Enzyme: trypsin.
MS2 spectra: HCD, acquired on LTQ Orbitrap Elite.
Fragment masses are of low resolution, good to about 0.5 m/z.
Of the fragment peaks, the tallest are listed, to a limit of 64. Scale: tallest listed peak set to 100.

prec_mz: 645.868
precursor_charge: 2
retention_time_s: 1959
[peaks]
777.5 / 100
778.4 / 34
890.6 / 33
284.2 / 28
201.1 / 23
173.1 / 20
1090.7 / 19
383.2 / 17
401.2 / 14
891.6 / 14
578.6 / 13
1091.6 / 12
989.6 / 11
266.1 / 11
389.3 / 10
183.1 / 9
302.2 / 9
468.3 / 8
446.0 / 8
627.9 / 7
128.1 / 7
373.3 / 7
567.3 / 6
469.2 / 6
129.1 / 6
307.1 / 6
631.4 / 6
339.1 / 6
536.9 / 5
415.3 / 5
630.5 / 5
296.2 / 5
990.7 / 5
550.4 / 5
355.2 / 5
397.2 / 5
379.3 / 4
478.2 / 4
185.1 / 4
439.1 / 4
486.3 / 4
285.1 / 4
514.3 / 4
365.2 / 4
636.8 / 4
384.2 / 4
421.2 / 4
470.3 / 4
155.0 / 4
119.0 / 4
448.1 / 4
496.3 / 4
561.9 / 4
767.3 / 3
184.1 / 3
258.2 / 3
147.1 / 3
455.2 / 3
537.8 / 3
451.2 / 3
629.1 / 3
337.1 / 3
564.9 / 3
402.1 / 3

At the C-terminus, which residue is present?
Lysine [K].

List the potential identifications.
VTTVIPIQEYK - firm

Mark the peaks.
y1 147.1, a2 173.1, b2-H2O 183.1, b2 201.1, b3-H2O 284.2, b3 302.2, a4 373.3, b4-H2O 383.2, y6++ 389.3, b4 401.2, b4 13C 402.1, y3-H2O 421.2, y3 439.1, b5 514.3, y4 567.3, y6 777.5, y6 13C 778.4, y7 890.6, y7 13C 891.6, y8 989.6, y8 13C 990.7, y9 1090.7, y9 13C 1091.6